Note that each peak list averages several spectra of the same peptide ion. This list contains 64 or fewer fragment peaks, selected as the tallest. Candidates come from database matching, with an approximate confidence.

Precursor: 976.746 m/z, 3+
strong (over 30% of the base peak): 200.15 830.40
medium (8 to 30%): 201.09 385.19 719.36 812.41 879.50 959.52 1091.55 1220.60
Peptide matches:
1) NIDDIDGYDDNMQAQEDFPQSNQQK (60%)
Fragment annotation: {"y9": 1091.55, "y10 +E": 1220.60, "y3-H2O": 385.19, "y7-NH3": 812.41, "y8-NH3": 959.52, "a2": 200.15}

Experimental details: Source organism: Zea mays. Which fragmentation method? HCD. Fragments were measured at unit resolution, so match them within 0.5 m/z.